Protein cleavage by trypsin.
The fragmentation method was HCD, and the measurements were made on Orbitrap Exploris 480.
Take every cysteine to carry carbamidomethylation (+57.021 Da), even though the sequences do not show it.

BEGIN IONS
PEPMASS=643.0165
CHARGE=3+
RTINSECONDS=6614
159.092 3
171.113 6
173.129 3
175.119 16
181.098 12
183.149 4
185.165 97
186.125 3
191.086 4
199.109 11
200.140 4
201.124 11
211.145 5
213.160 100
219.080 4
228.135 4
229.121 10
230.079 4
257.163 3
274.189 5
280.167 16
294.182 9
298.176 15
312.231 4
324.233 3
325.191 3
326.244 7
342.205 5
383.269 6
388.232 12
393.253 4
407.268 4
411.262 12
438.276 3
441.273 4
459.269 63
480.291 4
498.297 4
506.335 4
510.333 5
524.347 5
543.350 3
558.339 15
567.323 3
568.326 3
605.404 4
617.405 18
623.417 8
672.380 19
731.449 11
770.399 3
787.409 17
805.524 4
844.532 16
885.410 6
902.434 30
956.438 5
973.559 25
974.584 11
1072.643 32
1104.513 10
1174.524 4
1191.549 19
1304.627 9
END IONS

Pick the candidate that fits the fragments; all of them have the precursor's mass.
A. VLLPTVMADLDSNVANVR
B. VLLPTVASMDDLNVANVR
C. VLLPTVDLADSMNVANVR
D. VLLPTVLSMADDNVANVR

Which one? D, VLLPTVLSMADDNVANVR. Matches (b and y ions) = 11 for A, 11 for B, 11 for C and 15 for D.

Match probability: 99%
Peak assignments:
171.113: internal VA
173.129: internal TV-CO
175.119: y1
181.098: internal PT-H2O
183.149: internal LP-CO
185.165: a2
191.086: internal SM-CO
199.109: internal PT
201.124: internal TV
211.145: internal LP
213.160: b2
219.080: internal SM
230.079: internal DN
257.163: y2-NH3
274.189: y2
280.167: internal PTV-H2O
298.176: internal PTV
326.244: b3
388.232: y3
411.262: internal LPTV
459.269: y4
498.297: internal PTVLS
506.335: b5-H2O
524.347: b5
558.339: y5
605.404: b6-H2O
623.417: b6
672.380: y6
787.409: y7
805.524: b8-H2O
885.410: y8-NH3
902.434: y8
956.438: y9-NH3
1104.513: y10
1174.524: y11-NH3
1191.549: y11
1304.627: y12
Probably co-isolated: VLVEINPLLFK [z=2] - y2 294.182, b3 312.231, y3 407.268, b4 441.273, y5 617.405, y6 731.449, y7 844.532, y9 1072.643